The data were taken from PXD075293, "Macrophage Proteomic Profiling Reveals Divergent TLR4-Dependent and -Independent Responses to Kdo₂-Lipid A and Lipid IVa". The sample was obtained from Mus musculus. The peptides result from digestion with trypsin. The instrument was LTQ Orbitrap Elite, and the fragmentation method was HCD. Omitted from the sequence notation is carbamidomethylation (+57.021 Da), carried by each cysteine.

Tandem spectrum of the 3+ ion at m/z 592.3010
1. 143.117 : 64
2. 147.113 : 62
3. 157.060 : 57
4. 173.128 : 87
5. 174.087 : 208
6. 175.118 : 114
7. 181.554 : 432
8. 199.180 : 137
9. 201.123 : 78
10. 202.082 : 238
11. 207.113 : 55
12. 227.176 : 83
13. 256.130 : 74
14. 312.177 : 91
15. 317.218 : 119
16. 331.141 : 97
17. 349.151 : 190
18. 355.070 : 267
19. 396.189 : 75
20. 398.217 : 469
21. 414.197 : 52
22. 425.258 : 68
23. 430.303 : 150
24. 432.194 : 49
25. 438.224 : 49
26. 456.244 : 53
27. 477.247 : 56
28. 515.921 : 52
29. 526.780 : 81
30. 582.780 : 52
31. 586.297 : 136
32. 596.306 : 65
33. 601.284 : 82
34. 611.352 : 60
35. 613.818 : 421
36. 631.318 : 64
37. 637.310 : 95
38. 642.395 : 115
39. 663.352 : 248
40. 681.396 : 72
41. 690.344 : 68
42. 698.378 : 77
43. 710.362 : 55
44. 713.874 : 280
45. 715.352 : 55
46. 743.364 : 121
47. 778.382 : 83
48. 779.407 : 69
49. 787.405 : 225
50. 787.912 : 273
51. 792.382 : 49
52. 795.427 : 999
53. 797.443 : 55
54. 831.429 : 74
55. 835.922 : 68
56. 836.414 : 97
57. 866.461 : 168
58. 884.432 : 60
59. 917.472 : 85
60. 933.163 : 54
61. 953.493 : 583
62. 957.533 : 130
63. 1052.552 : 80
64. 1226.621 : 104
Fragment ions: 175.118 -> y1, 312.177 -> y2, 425.258 -> y3, 698.378 -> y5, 795.427 -> y6, 398.217 -> y6(2+), 866.461 -> y7, 953.493 -> y8, 477.247 -> y8(2+), 1052.552 -> y9, 526.780 -> y9(2+), 1226.621 -> y11, 613.818 -> y11(2+), 663.352 -> y12(2+), 713.874 -> y13(2+), 787.405 -> y14(2+), 202.082 -> b2, 349.151 -> b3, 331.141 -> b3-H2O, 432.194 -> b4-H2O, 792.382 -> b15-NH3(2+), 174.087 -> a2, 586.297 -> prec-H2O(3+), 173.128 -> internal TV-CO, 201.123 -> internal TV, 256.130 -> internal SAP, 787.912 -> y14(2+)+i
Best hit: NSFTVSSVSAPSWLHR (high, 99%)
Modified residues: none
Mass error: +0.8 ppm
Bond coverage: 12 of 15
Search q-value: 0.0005
Protein: Vigilin (Hdlbp, Q8VDJ3)
Species: Mus musculus
Observed mass: 1773.881 Da
Specificity: one end was not made by the enzyme
Stretches of unproven order: N1-S2, S12-W13